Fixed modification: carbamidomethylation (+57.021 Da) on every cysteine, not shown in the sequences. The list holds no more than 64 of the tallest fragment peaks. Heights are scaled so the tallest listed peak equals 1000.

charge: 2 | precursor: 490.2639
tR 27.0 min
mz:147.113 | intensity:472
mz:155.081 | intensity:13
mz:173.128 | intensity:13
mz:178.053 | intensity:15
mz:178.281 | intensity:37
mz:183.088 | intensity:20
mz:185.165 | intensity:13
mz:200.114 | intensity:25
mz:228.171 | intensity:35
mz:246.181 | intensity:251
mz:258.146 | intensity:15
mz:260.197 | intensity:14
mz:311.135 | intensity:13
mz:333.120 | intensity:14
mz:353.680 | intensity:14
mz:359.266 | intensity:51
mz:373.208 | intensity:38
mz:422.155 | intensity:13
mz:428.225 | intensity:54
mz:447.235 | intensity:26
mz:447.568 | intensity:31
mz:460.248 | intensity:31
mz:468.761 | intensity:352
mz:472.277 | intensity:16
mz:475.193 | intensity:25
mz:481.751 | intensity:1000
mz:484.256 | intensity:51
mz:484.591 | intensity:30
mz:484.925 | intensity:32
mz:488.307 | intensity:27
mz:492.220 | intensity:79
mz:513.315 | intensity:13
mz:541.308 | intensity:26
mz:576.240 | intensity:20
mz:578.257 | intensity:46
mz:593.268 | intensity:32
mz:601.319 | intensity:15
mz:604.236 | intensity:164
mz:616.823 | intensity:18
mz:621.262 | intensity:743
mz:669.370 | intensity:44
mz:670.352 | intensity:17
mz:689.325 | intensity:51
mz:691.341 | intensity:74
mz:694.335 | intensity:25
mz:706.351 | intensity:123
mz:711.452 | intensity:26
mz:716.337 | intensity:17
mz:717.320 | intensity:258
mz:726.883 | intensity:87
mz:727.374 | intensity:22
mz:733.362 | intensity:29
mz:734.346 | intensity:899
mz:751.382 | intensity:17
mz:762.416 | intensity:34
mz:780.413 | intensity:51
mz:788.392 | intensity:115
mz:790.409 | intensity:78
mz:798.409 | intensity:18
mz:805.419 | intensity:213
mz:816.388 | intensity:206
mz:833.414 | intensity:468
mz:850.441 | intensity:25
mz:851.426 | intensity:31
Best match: [Carbamyl]-RYEEIVK - strong, 90%
Molecular formula: C43H70N12O14
Precursor error: -0.2 ppm
Share of listed intensity explained: 76%
Measured neutral mass: 978.513 Da
Stretches of unproven order: Y2-E3
Matched peaks: y1 at 147.113, y2 at 246.181, y3 at 359.266, y4 at 488.307, y6 at 780.413, b1 at 200.114, b3 at 492.220, b4 at 621.262, b4(2+) at 311.135, b5 at 734.346, b6 at 833.414, y2-18 at 228.171, b3-17 at 475.193, b4-17 at 604.236, b5-18 at 716.337, b5-17 at 717.320, b6-17 at 816.388, a4 at 593.268, a5 at 706.351, a6 at 805.419, p-17(2+) at 481.751, int(YEE) at 422.155

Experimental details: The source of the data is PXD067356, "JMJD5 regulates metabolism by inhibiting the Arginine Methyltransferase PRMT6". The study's record names Homo sapiens and Mus musculus. Sample details: genotype: JMJD5 catalytically dead mutant. Protease used: trypsin. Instrument used: Orbitrap Fusion Lumos. Fragmentation used: HCD.